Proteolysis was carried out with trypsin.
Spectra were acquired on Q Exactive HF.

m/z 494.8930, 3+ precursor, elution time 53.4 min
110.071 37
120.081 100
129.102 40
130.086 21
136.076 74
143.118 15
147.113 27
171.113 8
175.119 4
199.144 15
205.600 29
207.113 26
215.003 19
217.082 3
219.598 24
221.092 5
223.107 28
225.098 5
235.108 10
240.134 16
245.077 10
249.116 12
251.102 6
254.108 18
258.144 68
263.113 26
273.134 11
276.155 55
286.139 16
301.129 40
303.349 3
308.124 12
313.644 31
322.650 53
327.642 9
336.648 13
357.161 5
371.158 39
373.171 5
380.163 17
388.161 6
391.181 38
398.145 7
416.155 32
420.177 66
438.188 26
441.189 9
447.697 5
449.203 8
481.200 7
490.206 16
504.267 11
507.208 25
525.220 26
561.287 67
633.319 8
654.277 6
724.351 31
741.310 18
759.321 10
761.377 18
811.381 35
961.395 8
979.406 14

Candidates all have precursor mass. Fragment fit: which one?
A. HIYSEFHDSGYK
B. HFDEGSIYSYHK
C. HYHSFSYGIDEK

It's C: HYHSFSYGIDEK. For the b and y ions, the match counts are 1 for A, 1 for B and 17 for C.

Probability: 99%
Peak identities: H immonium = 110.071, F immonium = 120.081, y1-H2O = 129.102, y1-NH3 = 130.086, Y immonium = 136.076, internal GI-CO = 143.118, y1 = 147.113, internal GI = 171.113, internal SF-CO = 207.113, internal DE-CO = 217.082, b3^2 = 219.598, internal YG = 221.092, internal SY-CO = 223.107, internal HS = 225.098, internal SF = 235.108, internal DE = 245.077, internal SY = 251.102, b4-H2O^2 = 254.108, y2-H2O = 258.144, b4^2 = 263.113, a2 = 273.134, y2 = 276.155, internal GID = 286.139, b2 = 301.129, internal SYG = 308.124, b5-H2O^2 = 327.642, b5^2 = 336.648, b6-H2O^2 = 371.158, y3-H2O = 373.171, b6^2 = 380.163, internal YHS = 388.161, y3 = 391.181, b3-H2O = 420.177, b3 = 438.188, y11^3 = 449.203, b8-H2O^2 = 481.200, b8^2 = 490.206, y4 = 504.267, b4-H2O = 507.208, b4 = 525.220, y5 = 561.287, b5-H2O = 654.277, y6 = 724.351, b6-H2O = 741.310, b6 = 759.321, y7 = 811.381, b8-H2O = 961.395, b8 = 979.406